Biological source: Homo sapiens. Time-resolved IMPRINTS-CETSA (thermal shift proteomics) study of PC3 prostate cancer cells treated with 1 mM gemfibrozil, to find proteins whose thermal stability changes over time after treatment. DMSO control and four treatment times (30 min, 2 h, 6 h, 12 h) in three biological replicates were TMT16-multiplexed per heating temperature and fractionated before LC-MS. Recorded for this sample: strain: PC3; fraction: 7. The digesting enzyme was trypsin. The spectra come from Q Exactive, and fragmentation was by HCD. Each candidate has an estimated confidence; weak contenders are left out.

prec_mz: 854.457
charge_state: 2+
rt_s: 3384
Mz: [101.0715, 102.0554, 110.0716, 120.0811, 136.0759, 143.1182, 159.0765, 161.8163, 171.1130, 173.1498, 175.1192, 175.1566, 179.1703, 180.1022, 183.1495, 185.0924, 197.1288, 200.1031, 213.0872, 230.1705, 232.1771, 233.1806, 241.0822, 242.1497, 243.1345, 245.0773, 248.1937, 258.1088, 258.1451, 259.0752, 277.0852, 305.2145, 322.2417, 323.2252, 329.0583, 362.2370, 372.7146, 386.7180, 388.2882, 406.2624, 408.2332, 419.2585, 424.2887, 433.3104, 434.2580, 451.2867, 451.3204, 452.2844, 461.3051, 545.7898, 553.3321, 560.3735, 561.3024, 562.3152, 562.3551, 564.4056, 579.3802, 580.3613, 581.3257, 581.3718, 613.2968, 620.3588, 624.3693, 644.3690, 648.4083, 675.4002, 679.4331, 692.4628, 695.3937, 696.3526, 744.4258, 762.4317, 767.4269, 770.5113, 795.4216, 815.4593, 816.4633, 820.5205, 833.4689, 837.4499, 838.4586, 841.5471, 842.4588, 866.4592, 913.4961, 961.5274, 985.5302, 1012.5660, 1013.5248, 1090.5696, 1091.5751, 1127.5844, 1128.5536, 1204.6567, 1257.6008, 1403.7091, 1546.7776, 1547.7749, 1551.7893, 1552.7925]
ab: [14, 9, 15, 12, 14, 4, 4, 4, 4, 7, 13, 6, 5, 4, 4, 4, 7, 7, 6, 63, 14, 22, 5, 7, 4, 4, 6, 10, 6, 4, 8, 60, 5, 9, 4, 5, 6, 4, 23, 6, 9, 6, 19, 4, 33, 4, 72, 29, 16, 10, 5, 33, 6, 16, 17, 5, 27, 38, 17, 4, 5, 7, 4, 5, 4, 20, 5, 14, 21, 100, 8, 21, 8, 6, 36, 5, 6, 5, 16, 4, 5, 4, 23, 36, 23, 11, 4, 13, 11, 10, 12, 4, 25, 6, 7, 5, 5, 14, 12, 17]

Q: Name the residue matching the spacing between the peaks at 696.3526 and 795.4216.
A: That is a gap of 99.0690, so it matches valine (V) (residue mass 99.0684).

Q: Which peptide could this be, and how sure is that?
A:
1. [+304.2071]-FEDVAFDEK[+304.2071] 0.99

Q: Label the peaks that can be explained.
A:
| m/z | ion |
|---|---|
| 451.3204 | y1 +K[+304.2071] |
| 580.3613 | y2 +E |
| 695.3937 | y3 +D |
| 842.4588 | y4 +F |
| 913.4961 | y5 +A |
| 1012.5660 | y6 +V |
| 1127.5844 | y7 +D |
| 452.2844 | b1 +[+304.2071]-F |
| 581.3257 | b2 +E |
| 696.3526 | b3 +D |
| 795.4216 | b4 +V |
| 866.4592 | b5 +A |
| 1013.5248 | b6 +F |
| 1128.5536 | b7 +D |
| 1257.6008 | b8 +E |
| 433.3104 | y1-H2O |
| 562.3551 | y2-H2O |
| 424.2887 | a1 |
| 553.3321 | a2 |
| 767.4269 | a4 |
| 838.4586 | a5 |
| 985.5302 | a6 |
| 102.0554 | E immonium |
| 120.0811 | F immonium |
| 305.2145 | tag ion |